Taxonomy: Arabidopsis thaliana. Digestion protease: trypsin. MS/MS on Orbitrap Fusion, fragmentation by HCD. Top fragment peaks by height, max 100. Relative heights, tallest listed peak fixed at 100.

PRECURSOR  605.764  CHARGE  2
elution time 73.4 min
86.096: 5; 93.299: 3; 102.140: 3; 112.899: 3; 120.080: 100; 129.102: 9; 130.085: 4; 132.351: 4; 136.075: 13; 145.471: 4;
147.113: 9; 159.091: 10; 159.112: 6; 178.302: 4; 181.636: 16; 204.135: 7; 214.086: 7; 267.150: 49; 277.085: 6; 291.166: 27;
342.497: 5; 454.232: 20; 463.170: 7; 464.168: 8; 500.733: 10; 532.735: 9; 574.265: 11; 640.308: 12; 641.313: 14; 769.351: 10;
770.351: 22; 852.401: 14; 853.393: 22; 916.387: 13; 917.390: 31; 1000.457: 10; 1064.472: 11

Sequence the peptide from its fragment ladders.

Precursor (2+) at m/z 605.764: neutral mass 1209.513 Da.

Starting from water plus a proton (19.018), the y series reads from the C-terminus:
y1 147.113: +128.095 = K
y2 204.135: +57.022 = G
y3 291.166: +87.031 = S
y4 454.232: +163.066 = Y
y5 640.308: +186.076 = W
y6 769.351: +129.043 = E
y7 916.387: +147.036 = M(+15.99)
Remainder from the last y ion to MH+: 294.13 = a mass that would fit F + F

The steps fix {294.13}M(ox)EWYSGK, where a mass stands for residues that they leave open.

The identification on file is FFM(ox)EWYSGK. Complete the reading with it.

294.13 = FF (calculated 294.137)
Calculated mass 1209.516 Da; observed 1209.513 Da.

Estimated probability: 99%
Peak assignments: 120.080 -> imm(F); 129.102 -> y1-H2O; 130.085 -> y1-NH3; 136.075 -> imm(Y); 147.113 -> y1; 159.091 -> imm(W); 204.135 -> y2; 267.150 -> a2; 277.085 -> int(M(ox)E); 291.166 -> y3; 454.232 -> y4; 640.308 -> y5; 769.351 -> y6; 916.387 -> y7